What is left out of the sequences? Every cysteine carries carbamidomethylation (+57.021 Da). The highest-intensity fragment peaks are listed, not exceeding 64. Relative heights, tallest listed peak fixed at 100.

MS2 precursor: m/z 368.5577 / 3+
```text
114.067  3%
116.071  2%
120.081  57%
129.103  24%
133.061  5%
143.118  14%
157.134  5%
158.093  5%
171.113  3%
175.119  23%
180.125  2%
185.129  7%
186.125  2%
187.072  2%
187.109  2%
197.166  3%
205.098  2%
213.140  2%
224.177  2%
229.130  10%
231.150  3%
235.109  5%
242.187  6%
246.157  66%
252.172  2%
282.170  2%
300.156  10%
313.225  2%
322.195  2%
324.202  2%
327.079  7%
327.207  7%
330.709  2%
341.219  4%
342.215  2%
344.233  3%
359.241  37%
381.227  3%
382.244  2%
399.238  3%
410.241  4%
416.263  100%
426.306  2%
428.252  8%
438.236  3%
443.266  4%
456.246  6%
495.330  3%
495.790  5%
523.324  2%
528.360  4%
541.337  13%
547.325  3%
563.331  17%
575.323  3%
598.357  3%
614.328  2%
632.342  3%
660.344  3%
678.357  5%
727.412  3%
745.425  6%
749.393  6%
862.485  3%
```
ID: IKLADFGLAR (45%); LKLADFGLAR (45%); LKIADFGLAR (10%)
These differ only by I and L, which have the same mass.
Observed mass: 1102.651 Da
Peak labels (top candidate):
175.119	y1
246.157	y2
359.241	y3
180.125	y3^2
416.263	y4
563.331	y5
282.170	y5^2
678.357	y6
749.393	y7
862.485	y8
495.790	y9^2
242.187	b2
426.306	b4
541.337	b5
745.425	b7
158.093	y1-NH3
229.130	y2-NH3
342.215	y3-NH3
399.238	y4-NH3
660.344	y6-H2O
224.177	b2-H2O
523.324	b5-H2O
727.412	b7-H2O
143.118	int GL-CO
157.134	int LA-CO
171.113	int GL
185.129	int LA
187.072	int AD
205.098	int FG
300.156	int LAD
313.225	int KLA
428.252	int KLAD
120.081	imm F

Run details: The sample derives from Homo sapiens. Fragmentation was carried out by HCD.